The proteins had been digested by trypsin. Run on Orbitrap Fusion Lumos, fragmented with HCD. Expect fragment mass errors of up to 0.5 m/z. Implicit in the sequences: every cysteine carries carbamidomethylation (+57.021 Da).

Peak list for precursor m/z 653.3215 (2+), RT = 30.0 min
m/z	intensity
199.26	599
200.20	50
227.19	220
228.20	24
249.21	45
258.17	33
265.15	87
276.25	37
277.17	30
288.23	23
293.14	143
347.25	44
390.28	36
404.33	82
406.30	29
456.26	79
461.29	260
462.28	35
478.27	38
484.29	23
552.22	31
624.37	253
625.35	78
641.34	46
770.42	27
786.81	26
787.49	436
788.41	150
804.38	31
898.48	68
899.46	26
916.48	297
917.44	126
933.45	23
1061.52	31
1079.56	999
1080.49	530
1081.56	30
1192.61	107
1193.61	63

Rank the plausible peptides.
IIYEYYGGAEK
Certainty: secure, 99%

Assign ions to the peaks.
y2+ 276.25
y3+ 347.25
y4+ 404.33
y5+ 461.29
y6+ 624.37
y7+ 787.49
y8+ 916.48
y9+ 1079.56
y10+ 1192.61
b2+ 227.19
b3+ 390.28
y2-H2O+ 258.17
y7-NH3+ 770.42
y8-H2O+ 898.48
y9-H2O+ 1061.52
a2+ 199.26
y5+ isotope 462.28
y6+ isotope 625.35
y7+ isotope 788.41
y8+ isotope 917.44
y9+ isotope 1080.49
y10+ isotope 1193.61

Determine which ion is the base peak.
The signal at m/z 1079.56 is annotated y9+: the last 9 residues (YEYYGGAEK), charge 1+.

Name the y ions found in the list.
y2, y3, y4, y5, y6, y7, y8, y9 and y10.